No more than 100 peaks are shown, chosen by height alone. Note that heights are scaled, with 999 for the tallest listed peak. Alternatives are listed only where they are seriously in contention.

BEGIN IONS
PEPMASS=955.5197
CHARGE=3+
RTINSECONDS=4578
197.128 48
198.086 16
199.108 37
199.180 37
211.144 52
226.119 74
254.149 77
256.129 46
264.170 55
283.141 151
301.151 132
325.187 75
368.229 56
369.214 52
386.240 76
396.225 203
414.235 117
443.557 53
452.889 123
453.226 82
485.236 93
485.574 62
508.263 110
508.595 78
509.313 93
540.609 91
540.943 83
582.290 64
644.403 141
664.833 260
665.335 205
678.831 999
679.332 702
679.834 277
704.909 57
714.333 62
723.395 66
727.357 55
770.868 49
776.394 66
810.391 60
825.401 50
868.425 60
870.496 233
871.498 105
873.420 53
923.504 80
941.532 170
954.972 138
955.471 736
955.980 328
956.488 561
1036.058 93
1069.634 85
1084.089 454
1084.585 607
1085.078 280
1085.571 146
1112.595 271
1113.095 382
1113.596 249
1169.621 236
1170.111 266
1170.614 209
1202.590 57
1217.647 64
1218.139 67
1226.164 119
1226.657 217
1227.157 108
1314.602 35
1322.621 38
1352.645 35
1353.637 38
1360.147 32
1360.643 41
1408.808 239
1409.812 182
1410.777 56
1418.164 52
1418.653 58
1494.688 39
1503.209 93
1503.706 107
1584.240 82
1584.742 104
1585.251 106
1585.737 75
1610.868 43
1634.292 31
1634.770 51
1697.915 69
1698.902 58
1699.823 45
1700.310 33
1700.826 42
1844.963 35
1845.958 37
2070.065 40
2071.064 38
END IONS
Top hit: AAGTLLNGPPQFSTTPEIKAPEPLSSLK
P(correct): 90%
Modifications: none
Chemical formula: C129H210N32O41
Monoisotopic mass: 2863.5331 Da
Intensity explained: 39%
Cleavages seen: 10 of 27
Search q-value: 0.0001
Organism: Mus musculus
Observed mass: 2863.537 Da
Order not shown by the fragments: A1-T4, P9-T15, P16-I18, P21-E22, P23-K28
Interpreted peaks: 644.40 = y6; 870.50 = y8; 941.53 = y9; 1069.63 = y10; 1408.81 = y13; 704.91 = y13++; 1084.09 = y20++; 1112.60 = y21++; 1169.62 = y22++; 1226.16 = y23++; 301.15 = b4; 414.24 = b5; 1217.65 = y23-NH3++; 283.14 = b4-H2O; 396.23 = b5-H2O; 509.31 = b6-H2O; 386.24 = a5; 199.11 = TP internal; 211.14 = PL internal; 226.12 = PQ internal; 871.50 = y8 isotope; 1084.59 = y20++ isotope; 1085.08 = y20++ 2nd isotope; 1085.57 = y20++ 3rd isotope; 1113.10 = y21++ isotope; 1113.60 = y21++ 2nd isotope; 1218.14 = y23-NH3++ isotope; 1226.66 = y23++ isotope; 1227.16 = y23++ 2nd isotope; 1409.81 = y13 isotope

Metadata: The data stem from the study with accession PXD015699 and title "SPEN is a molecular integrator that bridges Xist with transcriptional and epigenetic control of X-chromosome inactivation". Sample source (organism): Mus musculus. Experimental condition: material: nuclear extract; extract: GFP-trap immunoprecipitate. Digestion of the proteins employed trypsin. The instrument in this experiment was Q Exactive HF-X; ions were fragmented by HCD.